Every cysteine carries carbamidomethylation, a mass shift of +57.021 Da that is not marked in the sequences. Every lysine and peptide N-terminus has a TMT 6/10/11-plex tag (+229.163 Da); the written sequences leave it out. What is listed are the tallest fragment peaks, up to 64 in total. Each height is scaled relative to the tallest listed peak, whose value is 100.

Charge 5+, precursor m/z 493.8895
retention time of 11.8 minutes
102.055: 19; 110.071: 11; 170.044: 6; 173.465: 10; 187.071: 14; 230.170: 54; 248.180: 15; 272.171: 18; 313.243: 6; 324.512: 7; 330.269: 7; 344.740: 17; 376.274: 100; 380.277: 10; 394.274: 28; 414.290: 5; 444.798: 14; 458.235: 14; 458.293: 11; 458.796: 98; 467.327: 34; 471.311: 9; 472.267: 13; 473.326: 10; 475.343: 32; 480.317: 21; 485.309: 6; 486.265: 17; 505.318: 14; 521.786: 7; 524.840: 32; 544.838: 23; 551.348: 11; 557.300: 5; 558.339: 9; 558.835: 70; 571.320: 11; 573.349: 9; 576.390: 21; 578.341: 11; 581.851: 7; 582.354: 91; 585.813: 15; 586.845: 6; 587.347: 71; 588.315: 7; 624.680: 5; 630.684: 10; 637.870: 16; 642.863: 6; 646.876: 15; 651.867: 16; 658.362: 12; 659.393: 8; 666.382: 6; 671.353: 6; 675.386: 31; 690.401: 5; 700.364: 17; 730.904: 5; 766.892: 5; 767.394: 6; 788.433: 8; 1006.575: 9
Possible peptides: {"TKVEAEGEN[+0.9840]DKTVK": "99%"}
Modified residues: deamidation on N9
Mass error: -3.4 ppm
Share of listed intensity explained: 69%
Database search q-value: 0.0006
From protein: Heat shock protein hsp90-like protein (CTHT_0068330, G0SH15)
Taxon: Chaetomium thermophilum
Neutral mass: 2464.411 Da
Order not shown by the fragments: T1-K2, A5-E6
Annotation:
102.055: 19 [Imm-E]; 110.071: 11 [none]; 170.044: 6 [none]; 173.465: 10 [none]; 187.071: 14 [int(EG)]; 230.170: 54 [whole tag]; 248.180: 15 [none]; 272.171: 18 [none]; 313.243: 6 [none]; 324.512: 7 [none]; 330.269: 7 [none]; 344.740: 17 [b2^2]; 376.274: 100 [y1]; 380.277: 10 [none]; 394.274: 28 [b3^2]; 414.290: 5 [none]; 444.798: 14 [none]; 458.235: 14 [none]; 458.293: 11 [none]; 458.796: 98 [b4^2]; 467.327: 34 [y4^2]; 471.311: 9 [none]; 472.267: 13 [none]; 473.326: 10 [none]; 475.343: 32 [y2]; 480.317: 21 [none]; 485.309: 6 [b5-H2O^2]; 486.265: 17 [none]; 505.318: 14 [none]; 521.786: 7 [none]; 524.840: 32 [y5^2]; 544.838: 23 [none]; 551.348: 11 [none]; 557.300: 5 [none]; 558.339: 9 [none]; 558.835: 70 [b6^2]; 571.320: 11 [none]; 573.349: 9 [y6-H2O^2]; 576.390: 21 [y3]; 578.341: 11 [b7-H2O^2]; 581.851: 7 [none]; 582.354: 91 [y6^2]; 585.813: 15 [none]; 586.845: 6 [none]; 587.347: 71 [b7^2]; 588.315: 7 [int(N[+0.9840]DK)]; 624.680: 5 [none]; 630.684: 10 [b11^3]; 637.870: 16 [y7-H2O^2]; 642.863: 6 [b8-H2O^2]; 646.876: 15 [y7^2]; 651.867: 16 [b8^2]; 658.362: 12 [none]; 659.393: 8 [none]; 666.382: 6 [y8-H2O^2]; 671.353: 6 [none]; 675.386: 31 [y8^2]; 690.401: 5 [none]; 700.364: 17 [none]; 730.904: 5 [y9-H2O^2]; 766.892: 5 [b10^2]; 767.394: 6 [b10^2 M+1]; 788.433: 8 [none]; 1006.575: 9 [none]

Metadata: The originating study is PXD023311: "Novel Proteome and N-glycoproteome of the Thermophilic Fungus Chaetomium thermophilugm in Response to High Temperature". Origin (species): Thermochaetoides thermophila. Sample conditions: strain: CGMCC 3.17990; material: mycelium; medium: CCM medium; time: 3 days growth; temperature: 30, 50 and 55 °C mixed in one TMT set; fraction: 9. Cleavage enzyme: trypsin. Note that the data were acquired on Q Exactive Plus with HCD fragmentation.